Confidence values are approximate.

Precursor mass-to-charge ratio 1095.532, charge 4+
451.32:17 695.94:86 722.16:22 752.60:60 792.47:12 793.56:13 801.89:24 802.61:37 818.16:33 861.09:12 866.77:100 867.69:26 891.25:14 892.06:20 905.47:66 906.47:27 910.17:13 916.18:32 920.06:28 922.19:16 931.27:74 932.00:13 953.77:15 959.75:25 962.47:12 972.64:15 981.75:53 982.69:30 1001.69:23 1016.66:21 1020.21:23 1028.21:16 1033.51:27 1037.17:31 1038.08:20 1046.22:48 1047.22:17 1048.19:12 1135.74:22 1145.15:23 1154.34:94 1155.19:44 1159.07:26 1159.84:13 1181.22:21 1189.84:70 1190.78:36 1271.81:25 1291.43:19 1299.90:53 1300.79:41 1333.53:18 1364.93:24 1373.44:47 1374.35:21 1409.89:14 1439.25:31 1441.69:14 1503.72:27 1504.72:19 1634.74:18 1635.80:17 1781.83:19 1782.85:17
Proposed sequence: [+304.2071]-NEEDIGAGDQGLMFGYATDETEEC[+57.0215]M[+15.9949]PLTIVLAHK[+304.2071]
Confidence in the match: 98%
Chemical formula: C176[13C]14H298N42[15N]4O65S3
Explained intensity: 65%
Cleavages seen: 18 of 33
Source protein: S-adenosylmethionine synthase isoform type-2 (MAT2A, P31153)
Residues: 126-159
Neutral mass: 4378.099 Da
Order not shown by the fragments: N1-D4, G8-Q10, T18-D19, M25-H33
Ion assignments:
866.77 → y_20+++ or y_12++
1154.34 → y_17++
695.94 → b_11++
931.27 → y_13++
1189.84 → y_18++
905.47 → b_5
752.60 → b_12++
981.75 → y_14++
1299.90 → y_20++
1046.22 → y_15++
1373.44 → y_21++
916.18 → y_21+++
1037.17 → b_17++
920.06 → b_15++
1033.51 → b_7
906.47 → b_5 isotope
1503.72 → b_12
1159.07 → y_29+++
959.75 → y_22+++
801.89 → y_11++
1145.15 → b_19++ or y_17-H2O++
1001.69 → b_16++
722.16 → y_10++
1504.72 → b_12 isotope
1781.83 → b_14
1634.74 → b_13
1333.53 → b_10
1782.85 → b_14 isotope
1635.80 → b_13 isotope
451.32 → y_1
1028.21 → b_17-H2O++
793.56 → y_18+++
962.47 → b_6
792.47 → b_4

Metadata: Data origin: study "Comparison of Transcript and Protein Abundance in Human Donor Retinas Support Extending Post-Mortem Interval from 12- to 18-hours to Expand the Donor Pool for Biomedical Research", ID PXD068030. The sample is from Homo sapiens. The peptides come from proteins digested with trypsin. Note that the data were acquired on Orbitrap Eclipse with CID fragmentation. Fragment masses are of low resolution, good to about 0.5 m/z.